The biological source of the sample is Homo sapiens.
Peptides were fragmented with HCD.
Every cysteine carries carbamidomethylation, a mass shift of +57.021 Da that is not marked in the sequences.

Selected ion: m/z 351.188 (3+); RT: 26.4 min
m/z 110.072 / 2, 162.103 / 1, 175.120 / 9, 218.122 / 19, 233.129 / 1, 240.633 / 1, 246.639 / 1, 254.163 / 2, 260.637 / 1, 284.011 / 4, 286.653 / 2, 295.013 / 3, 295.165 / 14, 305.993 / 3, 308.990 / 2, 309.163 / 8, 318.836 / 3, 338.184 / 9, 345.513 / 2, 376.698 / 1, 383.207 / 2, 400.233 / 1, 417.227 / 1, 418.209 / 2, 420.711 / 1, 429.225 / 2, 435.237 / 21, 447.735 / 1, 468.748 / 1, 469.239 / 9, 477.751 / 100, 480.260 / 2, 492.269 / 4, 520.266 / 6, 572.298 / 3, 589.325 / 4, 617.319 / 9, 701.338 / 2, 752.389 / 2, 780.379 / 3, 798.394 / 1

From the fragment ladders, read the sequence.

Neutral mass 1050.542 Da (precursor m/z 351.188, 3+).

Beginning at water plus a proton (19.018), read the y ions from the C-terminus:
y1 175.120: +156.102 = R
y2 338.184: +163.064 = Y
y3 435.237: +97.053 = P
y4 572.298: +137.061 = H
y5 701.338: +129.040 = E
Gap from the last y ion to MH+: 350.21 = residues not identified by this step

Starting from a proton (1.007), the b series reads from the N-terminus:
b? 480.260: +479.253 = residues not identified by this step
b? 617.319: +137.059 = H
The gap from the last b ion to the whole peptide (MH+, less water) is 416.22, which corresponds to residues not identified by this step

Partial sequence: [gap 350.21]EHPYR.

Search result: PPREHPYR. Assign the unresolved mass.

PPR weighs 350.207, for the gap of 350.21.
Whole peptide: calculated 1050.536 Da, measured 1050.542.

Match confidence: 0.99
Peaks accounted for:
- y(7)(2+), 477.751
- y(3), 435.237
- y(3)(2+), 218.122
- y(7)-NH3(2+), 469.239
- b(5), 617.319
- y(1), 175.120
- y(2), 338.184
- b(5)(2+), 309.163
- internal-PREH, 520.266
- a(5), 589.325
- y(4), 572.298
- internal-PREHPY, 780.379
- y(7)(3+), 318.836
- parent-NH3(3+), 345.513
- b(4), 480.260
- y(5), 701.338
- y(3)-NH3, 418.209
- y(6)(2+), 429.225
- imm(H), 110.072
- internal-PRE, 383.207
- internal-PR, 254.163
- y(4)(2+), 286.653
- y(7)-H2O(2+), 468.748
- b(4)(2+), 240.633
- y(6)-NH3(2+), 420.711
- y(3)-H2O, 417.227